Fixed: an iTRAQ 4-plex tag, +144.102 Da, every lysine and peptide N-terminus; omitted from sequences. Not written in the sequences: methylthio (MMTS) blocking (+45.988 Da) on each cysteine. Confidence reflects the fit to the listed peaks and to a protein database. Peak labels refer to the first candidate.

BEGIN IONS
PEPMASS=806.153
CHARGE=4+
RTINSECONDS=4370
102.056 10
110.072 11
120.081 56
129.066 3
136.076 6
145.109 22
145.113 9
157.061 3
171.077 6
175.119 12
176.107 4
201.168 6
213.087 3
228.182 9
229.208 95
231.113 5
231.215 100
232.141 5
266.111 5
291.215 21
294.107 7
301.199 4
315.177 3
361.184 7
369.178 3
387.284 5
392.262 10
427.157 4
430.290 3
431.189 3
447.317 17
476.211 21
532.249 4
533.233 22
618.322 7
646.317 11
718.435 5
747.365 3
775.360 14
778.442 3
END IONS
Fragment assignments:
m/z 120.08: imm F
m/z 145.11: intact tag
m/z 533.23: b4
m/z 291.22: y1
m/z 476.21: b3
m/z 775.36: b6
m/z 646.32: b5
m/z 392.26: y2
m/z 102.06: imm E
m/z 361.18: b2
m/z 618.32: a5
m/z 232.14: b1
m/z 778.44: y6
m/z 747.37: a6
Ranking:
#1 SEN(+0.98)GLEFTSSGSANTETTKVNGSLETK, probability 90%
Elemental formula: C126[13C]9H221N34[15N]3O53; Calculated mass: 3220.5948 Da; Intensity explained: 39%; Cleavages seen: 9 of 26; Protein match: Non-selective voltage-gated ion channel VDAC1 (Vdac1, Q60932); Position in protein: 48-74; Taxon: Mus musculus

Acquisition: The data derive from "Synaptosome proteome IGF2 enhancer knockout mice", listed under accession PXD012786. Sampled organism(s): Mus musculus. Recorded for this sample: strain: 129S1 background; material: striatal synaptosomes; itraq channels: wild type and Igf2 enhancer knockout striatum pools. The peptides result from digestion with trypsin. The measurements were made on Q Exactive.